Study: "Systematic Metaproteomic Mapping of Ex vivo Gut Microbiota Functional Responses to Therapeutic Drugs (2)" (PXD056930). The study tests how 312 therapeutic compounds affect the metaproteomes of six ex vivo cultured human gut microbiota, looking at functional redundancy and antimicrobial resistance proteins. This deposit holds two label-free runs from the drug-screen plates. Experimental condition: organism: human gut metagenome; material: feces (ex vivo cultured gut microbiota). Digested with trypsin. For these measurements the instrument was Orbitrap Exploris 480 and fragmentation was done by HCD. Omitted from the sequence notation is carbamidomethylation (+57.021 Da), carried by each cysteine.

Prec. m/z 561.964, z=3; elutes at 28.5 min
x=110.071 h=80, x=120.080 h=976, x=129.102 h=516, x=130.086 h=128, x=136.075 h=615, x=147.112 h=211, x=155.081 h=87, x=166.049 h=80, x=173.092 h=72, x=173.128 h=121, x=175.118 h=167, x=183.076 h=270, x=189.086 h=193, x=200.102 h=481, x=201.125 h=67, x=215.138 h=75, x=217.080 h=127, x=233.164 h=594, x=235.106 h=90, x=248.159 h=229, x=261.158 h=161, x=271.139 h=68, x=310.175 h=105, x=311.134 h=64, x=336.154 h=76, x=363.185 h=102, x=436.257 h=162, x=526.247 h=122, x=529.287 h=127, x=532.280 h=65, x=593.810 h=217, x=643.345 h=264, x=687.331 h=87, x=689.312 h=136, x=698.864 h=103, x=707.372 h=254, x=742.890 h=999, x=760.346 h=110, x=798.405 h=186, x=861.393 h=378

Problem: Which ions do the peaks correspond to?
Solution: 175.118 -> y(1) +R; 436.257 -> y(7)(2+); 529.287 -> y(9)(2+) +AD; 593.810 -> y(10)(2+) +E; 643.345 -> y(11)(2+) +V; 707.372 -> y(12)(2+) +Q; 742.890 -> y(13)(2+) +A; 200.102 -> b(2) +AQ; 271.139 -> b(3) +A; 698.864 -> y(12)-NH3(2+); 798.405 -> y(14)-NH3(2+); 183.076 -> b(2)-NH3

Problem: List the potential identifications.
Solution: AQAQVEADRIIENAR
Confidence: near certain, 99%

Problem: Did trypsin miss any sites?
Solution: Yes, 1: after R9.

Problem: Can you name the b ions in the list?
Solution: b2 and b3.